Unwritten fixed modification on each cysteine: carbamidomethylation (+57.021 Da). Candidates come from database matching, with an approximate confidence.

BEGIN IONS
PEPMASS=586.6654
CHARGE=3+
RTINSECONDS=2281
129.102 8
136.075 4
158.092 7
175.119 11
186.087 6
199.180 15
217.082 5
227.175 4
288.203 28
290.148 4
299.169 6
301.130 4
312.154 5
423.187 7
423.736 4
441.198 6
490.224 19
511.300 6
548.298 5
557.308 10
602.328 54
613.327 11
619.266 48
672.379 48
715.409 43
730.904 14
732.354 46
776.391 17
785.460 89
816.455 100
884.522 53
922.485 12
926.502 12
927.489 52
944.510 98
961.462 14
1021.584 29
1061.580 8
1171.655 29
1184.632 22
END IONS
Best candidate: NAIFKYHVLAANLGAR (prob. 0.99)
Modified residues: none
Calculated mass: 1756.9737 Da
Share of listed intensity explained: 30%
Bonds covered: 8 of 15
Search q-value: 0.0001
Observed mass: 1756.974 Da
Order taken from the database: N1-A2, F4-K5, A10-A15
Peak annotations: 785.46 y(8); 884.52 y(9); 672.38 y(7); 1021.58 y(10); 1184.63 y(11); 175.12 y(1); 557.31 b(5)-NH3; 158.09 a(2); 186.09 b(2); 299.17 b(3); 511.30 y(10)++; 136.08 Imm-Y
Further peaks fit a co-eluting peptide: LIQTLAQDLR (2+, m/z 585.84): 227.18 b(2); 288.20 y(2); 602.33 y(5); 715.41 y(6); 816.46 y(7); 944.51 y(8)

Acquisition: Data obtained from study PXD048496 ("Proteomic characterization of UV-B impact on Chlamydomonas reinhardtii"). Sample source (organism): Chlamydomonas reinhardtii. Sample details: material: cells, membrane-enriched pellet; treatment: control (UV-B blocked); time: 16 h; medium: High Salt Medium. The proteins had been digested by trypsin. Analysis was carried out on Q Exactive HF.